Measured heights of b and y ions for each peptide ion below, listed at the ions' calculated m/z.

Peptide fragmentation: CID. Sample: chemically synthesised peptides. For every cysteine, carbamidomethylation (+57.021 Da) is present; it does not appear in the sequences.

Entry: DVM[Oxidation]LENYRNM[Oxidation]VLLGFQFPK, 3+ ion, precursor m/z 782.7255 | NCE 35
244.166 20 y2
362.138 60 b3
391.234 80 y3
418.737 10 y7++
475.222 60 b4
519.293 70 y4
524.813 20 y9++
576.261 30 b9++
598.331 20 y10++
604.265 90 b5
649.779 290 b10++
655.352 50 y11++
666.361 170 y5
699.313 559 b11++
718.308 80 b6
723.382 899 y6
733.403 110 y12++
755.855 999 b12++
812.397 799 b13++
814.935 100 y13++
836.466 490 y7
840.908 310 b14++
871.956 270 y14++
881.371 50 b7
914.442 140 b15++
936.477 290 y15++
949.551 350 y8
978.471 210 b16++
993.019 370 y16++
1037.472 70 b8
1048.619 80 y9
1052.005 290 b17++
1066.537 120 y17++
1100.532 50 b18++
1151.515 20 b9
1309.697 10 y11
1397.619 30 b11
1510.703 10 b12

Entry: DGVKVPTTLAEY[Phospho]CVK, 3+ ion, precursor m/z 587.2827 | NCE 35
200.613 10 b4++
203.610 10 y3++
246.181 30 y2
272.124 60 b3
298.674 20 b6++
325.124 10 y4++
349.198 50 b7++
389.646 150 y5++
399.721 70 b8++
400.219 50 b4
406.212 90 y3
425.164 999 y6++
456.263 619 b9++
481.706 340 y7++
491.782 789 b10++
499.287 90 b5
532.230 140 y8++
556.303 370 b11++
596.340 10 b6
631.280 50 y10++
649.242 350 y4
677.818 80 b12++
680.815 40 y11++
697.388 50 b7
744.862 170 y12++
757.833 90 b13++
778.284 669 y5
794.396 60 y13++
798.436 400 b8
807.368 170 b14++
822.907 30 y14++
849.321 639 y6
911.520 410 b9
962.405 70 y7
982.557 60 b10

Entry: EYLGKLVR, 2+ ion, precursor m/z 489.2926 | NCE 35
175.119 170 y1
258.187 30 y4++
274.187 170 y2
286.698 70 y5++
293.113 350 b2
343.240 559 y6++
387.271 519 y3
406.197 400 b3
424.771 420 y7++
463.219 40 b4
515.366 150 y4
572.388 999 y5
591.314 30 b5
685.472 579 y6
704.398 20 b6
803.466 80 b7

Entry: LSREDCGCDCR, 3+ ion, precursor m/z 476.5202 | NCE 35
175.119 20 y1
179.116 30 b3++
201.123 60 b2
225.592 20 y3++
301.151 140 b5++
305.607 210 y4++
334.118 170 y5++
335.150 509 y2
357.224 50 b3
381.166 160 b6++
409.677 190 b7++
414.133 300 y6++
450.177 999 y3
486.267 50 b4
489.692 120 b8++
536.168 20 y8++
547.206 320 b9++
601.294 280 b5
610.207 500 y4
614.219 470 y9++
627.221 30 b10++
657.735 989 y10++
667.229 589 y5
761.325 160 b6
818.346 130 b7
827.259 40 y6

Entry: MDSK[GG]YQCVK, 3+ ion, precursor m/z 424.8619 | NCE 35
136.075 30 Imm-Y
147.113 40 y1
203.610 20 y3++
246.181 30 y2
247.075 100 b2
267.639 30 y4++
288.626 60 b4++
334.107 30 b3
349.171 130 y5++
370.158 120 b5++
406.212 979 y3
434.187 20 b6++
470.239 60 y6++
513.755 350 y7++
514.202 250 b7++
534.270 260 y4
563.736 60 b8++
571.269 999 y8++
576.245 50 b4
697.334 130 y5
739.308 10 b5

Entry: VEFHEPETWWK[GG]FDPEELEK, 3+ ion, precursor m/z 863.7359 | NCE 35
276.155 10 y2
372.692 20 y6++
389.239 50 y3
430.206 20 y7++
485.219 30 b8++
513.246 50 b4
518.282 60 y4
578.259 30 b9++
624.809 140 y9++
642.288 250 b5
647.325 20 y5
671.299 40 b10++
717.849 450 y10++
739.341 50 b6
744.377 999 y6
792.367 160 b11++
810.888 50 y11++
868.384 40 b7
923.415 340 b13++
925.933 20 y13++
969.431 100 b8
971.942 10 b14++
974.460 130 y14++
1006.473 729 y8
1036.463 20 b15++
1038.981 90 y15++
1100.984 40 b16++
1107.510 110 y16++
1155.510 330 b9
1157.526 70 b17++
1181.045 90 y17++
1222.047 90 b18++
1248.611 160 y9
1341.590 200 b10
1434.690 40 y10

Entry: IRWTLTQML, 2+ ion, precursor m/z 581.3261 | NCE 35
263.142 130 y2
270.192 60 b2
391.201 60 y3
450.259 240 b7++
456.272 50 b3
492.249 200 y4
515.779 999 b8++
524.784 90 y8++
557.319 110 b4
605.333 40 y5
670.404 240 b5
706.380 50 y6
771.451 150 b6
892.460 100 y7
899.510 380 b7
1030.550 80 b8

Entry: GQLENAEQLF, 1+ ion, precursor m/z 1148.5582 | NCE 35
428.214 102 b4
542.257 102 b5
607.309 41 y5
613.294 204 b6
721.352 143 y6
742.337 306 b7
850.394 20 y7
870.395 469 b8
963.478 82 y8
983.479 999 b9

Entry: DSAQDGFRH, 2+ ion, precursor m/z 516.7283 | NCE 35
156.077 80 y1
203.066 40 b2
274.103 40 b3
312.178 160 y2
380.180 200 y6++
402.162 200 b4
415.699 549 y7++
439.194 390 b8++
459.246 999 y3
574.210 10 b6
631.295 430 y5
721.279 40 b7
759.353 220 y6
830.390 50 y7
877.380 470 b8

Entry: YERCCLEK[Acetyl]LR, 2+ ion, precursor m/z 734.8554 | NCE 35
288.203 30 y2
293.113 30 b2
385.141 20 b5++
430.737 30 y6++
441.683 60 b6++
449.214 120 b3
458.309 509 y3
506.205 20 b7++
587.351 180 y4
588.802 999 y8++
591.258 90 b8++
609.245 60 b4
647.800 30 b9++
653.324 40 y9++
700.435 160 y5
769.276 60 b5
860.466 200 y6
882.360 90 b6
1011.402 490 b7
1020.497 460 y7
1181.508 180 b8
1294.592 280 b9

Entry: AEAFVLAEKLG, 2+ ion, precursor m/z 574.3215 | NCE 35
189.123 120 y2
201.087 50 b2
272.124 80 b3
317.218 140 y3
419.193 110 b4
446.261 210 y4
474.282 30 y9++
480.263 779 b9++
517.298 330 y5
518.261 400 b5
536.805 999 b10++
538.803 40 y10++
630.382 460 y6
631.345 679 b6
702.382 230 b7
729.451 250 y7
831.425 410 b8
876.519 70 y8
947.556 130 y9
959.520 979 b9

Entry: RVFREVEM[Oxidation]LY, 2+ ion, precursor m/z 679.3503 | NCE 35
458.754 999 b7++
532.271 500 b8++
588.813 749 b9++
670.312 500 y5

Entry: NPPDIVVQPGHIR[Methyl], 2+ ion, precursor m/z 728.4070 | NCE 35
302.219 20 y2
424.183 20 b4
496.299 10 y4
516.819 20 y9++
537.267 40 b5
593.352 999 y5
622.859 190 y11++
636.335 40 b6
671.385 330 y12++
721.410 70 y6
820.479 110 y7
863.462 70 b8
919.547 90 y8
1032.631 20 y9
1147.658 20 y10
1244.711 80 y11
1267.679 20 b12

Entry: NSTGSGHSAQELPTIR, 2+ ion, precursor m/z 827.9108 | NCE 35
288.203 10 y2
389.251 20 y3
486.303 999 y4
576.312 120 y10++
599.388 589 y5
604.823 90 y11++
641.264 210 b7
648.339 100 y12++
676.849 310 y13++
684.313 10 b14++
727.373 509 y14++
728.296 430 b8
770.889 240 y15++
799.333 130 b9
856.489 320 y7
927.526 559 y8
1014.558 799 y9
1056.434 340 b11
1151.617 290 y10
1169.518 749 b12
1208.638 200 y11
1266.571 20 b13
1295.670 70 y12
1352.692 130 y13
1367.619 10 b14
1453.739 20 y14
1480.703 100 b15